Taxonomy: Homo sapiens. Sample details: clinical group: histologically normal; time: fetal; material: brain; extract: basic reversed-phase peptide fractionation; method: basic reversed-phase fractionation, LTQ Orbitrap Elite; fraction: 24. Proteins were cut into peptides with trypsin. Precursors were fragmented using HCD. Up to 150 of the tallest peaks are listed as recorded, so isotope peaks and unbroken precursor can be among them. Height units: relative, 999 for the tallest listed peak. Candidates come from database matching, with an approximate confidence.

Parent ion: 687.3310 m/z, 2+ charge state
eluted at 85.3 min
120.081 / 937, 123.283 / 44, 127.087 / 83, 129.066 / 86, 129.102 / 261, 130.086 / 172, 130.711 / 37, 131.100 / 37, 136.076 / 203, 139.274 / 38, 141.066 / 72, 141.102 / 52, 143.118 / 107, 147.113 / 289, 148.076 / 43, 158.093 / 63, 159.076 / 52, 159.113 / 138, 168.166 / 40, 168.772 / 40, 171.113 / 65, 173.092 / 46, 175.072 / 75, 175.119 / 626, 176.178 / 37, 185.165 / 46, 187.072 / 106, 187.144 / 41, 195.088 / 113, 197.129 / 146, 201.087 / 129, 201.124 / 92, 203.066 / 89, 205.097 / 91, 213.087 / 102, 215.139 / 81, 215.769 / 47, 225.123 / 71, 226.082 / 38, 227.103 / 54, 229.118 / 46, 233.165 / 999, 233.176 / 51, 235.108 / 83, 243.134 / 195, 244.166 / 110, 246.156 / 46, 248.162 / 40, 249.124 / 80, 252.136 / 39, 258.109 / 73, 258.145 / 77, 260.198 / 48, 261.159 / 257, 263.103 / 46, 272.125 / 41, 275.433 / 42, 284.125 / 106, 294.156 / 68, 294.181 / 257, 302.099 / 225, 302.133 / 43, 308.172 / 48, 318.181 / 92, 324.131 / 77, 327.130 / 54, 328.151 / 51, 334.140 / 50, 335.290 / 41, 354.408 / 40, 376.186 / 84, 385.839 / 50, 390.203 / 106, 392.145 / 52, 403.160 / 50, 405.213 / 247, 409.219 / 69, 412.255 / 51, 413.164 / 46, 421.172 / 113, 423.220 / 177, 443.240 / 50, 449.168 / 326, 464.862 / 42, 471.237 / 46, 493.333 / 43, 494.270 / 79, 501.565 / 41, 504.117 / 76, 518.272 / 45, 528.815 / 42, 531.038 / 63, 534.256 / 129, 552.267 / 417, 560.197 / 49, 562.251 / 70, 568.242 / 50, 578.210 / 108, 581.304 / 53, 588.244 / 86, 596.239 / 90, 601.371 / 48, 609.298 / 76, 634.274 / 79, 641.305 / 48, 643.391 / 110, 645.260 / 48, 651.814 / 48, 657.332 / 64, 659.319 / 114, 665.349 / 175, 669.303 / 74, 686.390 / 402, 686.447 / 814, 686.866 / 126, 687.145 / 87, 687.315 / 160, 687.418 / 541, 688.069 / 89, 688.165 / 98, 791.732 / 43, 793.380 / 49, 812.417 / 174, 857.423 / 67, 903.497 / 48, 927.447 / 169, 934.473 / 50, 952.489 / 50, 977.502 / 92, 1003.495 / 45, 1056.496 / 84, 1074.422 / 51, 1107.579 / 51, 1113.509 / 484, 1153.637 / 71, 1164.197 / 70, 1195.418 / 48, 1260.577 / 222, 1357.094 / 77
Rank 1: IFGEDFIEQ[Deamidated]FK, very likely, 90%
Modifications: deamidation on Q9 | Molecular formula: C66H92N12O20 | Theoretical neutral mass: 1372.6551 Da | Mass error: -5.6 ppm | Share of listed intensity explained: 39% | Bonds covered: 10 of 10 | Protein: Heat shock 70 kDa protein 12A (HSPA12A, O43301) | Residues: 362-372 | Organism: Homo sapiens | Measured neutral mass: 1372.647 Da | Order taken from the database: none
Fragment assignments: 233.165 (a2), 120.081 (imm(F)), 1113.509 (y9), 552.267 (y4), 449.168 (FGED internal), 147.113 (y1), 129.102 (y1-H2O), 294.181 (y2), 261.159 (b2), 405.213 (y3-H2O), 302.099 (GED internal), 1260.577 (y10), 423.220 (y3), 665.349 (y5), 812.417 (y6), 130.086 (y1-NH3), 927.447 (y7), 534.256 (y4-H2O), 390.203 (FIE internal), 318.181 (b3), 376.186 (DFI internal), 1056.496 (y8), 562.251 (b5), 392.145 (EDF internal), 334.140 (FGE internal)